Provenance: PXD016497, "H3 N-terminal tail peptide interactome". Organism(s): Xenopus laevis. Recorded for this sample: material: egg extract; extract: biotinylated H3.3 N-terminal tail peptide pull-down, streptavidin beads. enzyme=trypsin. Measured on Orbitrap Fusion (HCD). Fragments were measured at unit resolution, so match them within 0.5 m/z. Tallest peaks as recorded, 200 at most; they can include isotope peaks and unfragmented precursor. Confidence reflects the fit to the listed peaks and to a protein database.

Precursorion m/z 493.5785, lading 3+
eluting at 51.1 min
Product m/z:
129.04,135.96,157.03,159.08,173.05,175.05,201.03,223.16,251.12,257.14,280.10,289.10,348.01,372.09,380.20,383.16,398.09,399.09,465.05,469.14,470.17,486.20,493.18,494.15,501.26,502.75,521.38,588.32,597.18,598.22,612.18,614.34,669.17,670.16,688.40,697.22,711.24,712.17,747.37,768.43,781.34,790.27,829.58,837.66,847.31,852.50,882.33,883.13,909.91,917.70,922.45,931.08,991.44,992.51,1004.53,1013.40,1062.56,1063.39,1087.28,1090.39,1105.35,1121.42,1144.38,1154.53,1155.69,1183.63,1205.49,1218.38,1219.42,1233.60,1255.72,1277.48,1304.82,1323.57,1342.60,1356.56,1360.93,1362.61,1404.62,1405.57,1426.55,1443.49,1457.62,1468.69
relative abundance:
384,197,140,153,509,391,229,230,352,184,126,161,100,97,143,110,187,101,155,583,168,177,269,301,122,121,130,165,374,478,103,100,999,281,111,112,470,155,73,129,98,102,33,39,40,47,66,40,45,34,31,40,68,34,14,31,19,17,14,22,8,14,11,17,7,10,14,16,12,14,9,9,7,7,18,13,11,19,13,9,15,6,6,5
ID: HIFAQNVAEYMR
Probability: 99%
Chemical formula: C66H99N19O18S | Theoretical neutral mass: 1477.7136 Da | Precursor mass error: +0.0 ppm | Intensity explained: 48% | Bonds covered: 7 of 11 | Order taken from the database: H1-I2, A4-Q5, E9-M11
Fragment matches: 175.05 = y(1), 598.22 = y(4), 669.17 = y(5), 882.33 = y(7), 251.12 = b(2), 398.09 = b(3), 597.18 = b(5), 711.24 = b(6), 157.03 = y(1)-18, 289.10 = y(2)-17, 380.20 = b(3)-18, 469.14 = y(3) or b(4), 135.96 = Imm-Y, 670.16 = y(5) iso1, 712.17 = b(6) iso1, 883.13 = y(7) iso1